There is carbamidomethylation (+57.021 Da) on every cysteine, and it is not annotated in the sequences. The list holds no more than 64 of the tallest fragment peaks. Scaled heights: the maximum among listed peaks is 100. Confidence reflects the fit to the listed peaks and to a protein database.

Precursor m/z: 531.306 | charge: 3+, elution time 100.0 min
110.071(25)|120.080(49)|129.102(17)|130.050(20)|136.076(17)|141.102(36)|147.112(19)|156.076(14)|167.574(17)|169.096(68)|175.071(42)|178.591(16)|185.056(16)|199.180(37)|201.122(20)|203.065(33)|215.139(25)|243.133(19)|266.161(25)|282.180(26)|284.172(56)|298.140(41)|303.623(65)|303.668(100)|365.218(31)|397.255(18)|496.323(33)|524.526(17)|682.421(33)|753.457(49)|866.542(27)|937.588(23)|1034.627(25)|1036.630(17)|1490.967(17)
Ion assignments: 147.11 [y1+], 284.17 [y2+], 397.26 [y3+], 496.32 [y4+], 682.42 [y6+], 753.46 [y7+], 866.54 [y8+], 937.59 [y9+], 1034.63 [y10+], 203.07 [b2+], 129.10 [y1-H2O+], 266.16 [y2-H2O+], 185.06 [b2-H2O+], 298.14 [b3-H2O+], 175.07 [a2+], 141.10 [PA-CO internal], 169.10 [PA internal], 201.12 [SL internal], 215.14 [LE-CO internal], 243.13 [LE internal], 282.18 [PAL internal], 110.07 [imm. H]
Peptide candidates:
1. DSLLEPALASVVIHK (very high, 99%)
Modifications: none
Calculated monoisotopic mass: 1590.8981 Da
Backbone bonds with an ion: 10 of 14
Protein: Fidgetin-like protein 1 (FIGNL1, Q6PIW4)
Taxon: Homo sapiens

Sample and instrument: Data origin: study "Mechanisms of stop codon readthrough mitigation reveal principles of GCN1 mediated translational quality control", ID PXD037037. Organisms in this study: Caenorhabditis elegans and Homo sapiens. Cleavage enzyme: trypsin. Fragmentation: HCD; instrument: Q Exactive HF.